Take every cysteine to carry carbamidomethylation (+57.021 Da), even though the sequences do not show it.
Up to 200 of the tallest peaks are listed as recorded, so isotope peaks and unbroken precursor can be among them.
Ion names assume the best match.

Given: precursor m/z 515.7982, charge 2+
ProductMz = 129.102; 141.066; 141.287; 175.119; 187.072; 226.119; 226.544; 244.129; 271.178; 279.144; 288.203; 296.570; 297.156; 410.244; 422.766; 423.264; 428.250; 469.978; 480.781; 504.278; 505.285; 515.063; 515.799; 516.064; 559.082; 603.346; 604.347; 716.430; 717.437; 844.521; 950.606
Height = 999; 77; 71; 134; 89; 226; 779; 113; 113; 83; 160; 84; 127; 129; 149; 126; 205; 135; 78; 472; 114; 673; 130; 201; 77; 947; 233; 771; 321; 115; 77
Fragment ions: 175.12: y(1), 288.20: y(2), 504.28: y(4), 603.35: y(5), 716.43: y(6), 844.52: y(7), 422.77: y(7)^2+, 187.07: b(2), 428.25: b(4), 271.18: y(2)-NH3, 244.13: y(4)-NH3^2+, 297.16: b(3)-H2O, 410.24: b(4)-H2O, 515.80: precursor^2+, 423.26: y(7)^2+ isotope, 505.29: y(4) isotope, 604.35: y(5) isotope, 717.44: y(6) isotope
Suggested sequence: ADKLVSELR (low, 50%); ADKIVSELR (low, 50%)

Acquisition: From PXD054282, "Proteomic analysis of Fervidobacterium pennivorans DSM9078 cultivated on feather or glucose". Sample organism: Fervidobacterium pennivorans DSM 9078. Conditions of this sample: strain: DSM 9078; genome: CP003260. Proteolytic enzyme: trypsin. The data come from Orbitrap Exploris 480.